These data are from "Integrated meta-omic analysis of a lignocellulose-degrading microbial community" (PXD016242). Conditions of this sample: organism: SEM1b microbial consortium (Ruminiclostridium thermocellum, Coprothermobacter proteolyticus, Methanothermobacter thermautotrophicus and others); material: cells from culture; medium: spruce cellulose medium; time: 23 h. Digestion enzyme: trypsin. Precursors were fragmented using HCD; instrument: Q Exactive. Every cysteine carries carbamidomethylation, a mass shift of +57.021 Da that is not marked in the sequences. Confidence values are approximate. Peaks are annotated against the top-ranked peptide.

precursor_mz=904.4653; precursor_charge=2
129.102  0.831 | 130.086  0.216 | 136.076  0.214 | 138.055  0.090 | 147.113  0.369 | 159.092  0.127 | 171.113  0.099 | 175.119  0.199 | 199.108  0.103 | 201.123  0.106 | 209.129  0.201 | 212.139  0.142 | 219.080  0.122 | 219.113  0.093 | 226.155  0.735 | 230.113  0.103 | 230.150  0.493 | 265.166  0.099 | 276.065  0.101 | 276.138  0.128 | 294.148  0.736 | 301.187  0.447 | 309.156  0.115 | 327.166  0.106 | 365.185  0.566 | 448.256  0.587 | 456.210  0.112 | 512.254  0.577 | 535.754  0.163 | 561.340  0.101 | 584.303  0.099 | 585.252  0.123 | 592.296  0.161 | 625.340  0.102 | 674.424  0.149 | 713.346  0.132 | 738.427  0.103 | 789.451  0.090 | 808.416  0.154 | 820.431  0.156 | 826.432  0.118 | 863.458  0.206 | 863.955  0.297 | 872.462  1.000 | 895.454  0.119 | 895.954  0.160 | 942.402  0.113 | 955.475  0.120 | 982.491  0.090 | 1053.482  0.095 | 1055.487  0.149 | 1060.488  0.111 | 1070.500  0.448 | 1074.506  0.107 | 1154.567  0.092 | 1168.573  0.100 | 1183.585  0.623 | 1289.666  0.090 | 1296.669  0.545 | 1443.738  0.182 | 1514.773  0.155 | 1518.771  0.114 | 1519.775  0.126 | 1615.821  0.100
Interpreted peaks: {"129.10": "y1-H2O", "130.09": "y1-NH3", "147.11": "y1", "171.11": "internal-PT-CO", "199.11": "internal-PT", "209.13": "b2-NH3", "219.08": "internal-AM(ox)", "219.11": "internal-FA", "226.16": "b2", "230.11": "internal-TQ", "230.15": "y2-CH4SO", "276.14": "y2-H2O", "294.15": "y2", "301.19": "y3-CH4SO", "309.16": "internal-PTQ-H2O", "327.17": "internal-PTQ", "365.19": "y3", "448.26": "y4-CH4SO", "456.21": "internal-PTQE", "512.25": "y4", "535.75": "b9++", "561.34": "y5-CH4SO", "584.30": "b5", "585.25": "internal-PTQEE", "592.30": "b10++", "625.34": "y5", "674.42": "y6-CH4SO", "713.35": "b6", "738.43": "y6", "789.45": "y7-CH4SO", "808.42": "b7-H2O", "826.43": "b7", "872.46": "prec-CH4SO++", "895.45": "prec-H2O++", "895.95": "prec-NH3++", "955.48": "b8", "982.49": "y8", "1053.48": "b9-NH3", "1070.50": "b9", "1183.59": "b10", "1289.67": "y11-CH4SO", "1296.67": "b11", "1443.74": "b12", "1514.77": "b13", "1518.77": "y13-CH4SO", "1519.78": "y13-CH4SO isotope", "1615.82": "y14-CH4SO"}
Likeliest peptide: KPTQEELEDLIFAM(ox)K
Estimated probability: 0.99
Elemental formula: C80H130N18O27S; Calculated mass: 1806.9074 Da; Error: +4.8 ppm; Cleavages seen: 11 of 14; Protein match: Bifunctional purine biosynthesis protein PurH (purH, A3DEU9); Protein positions: 396-410; Organism: Acetivibrio thermocellus; Neutral mass: 1806.916 Da; Order taken from the database: K1-P2, T3-E5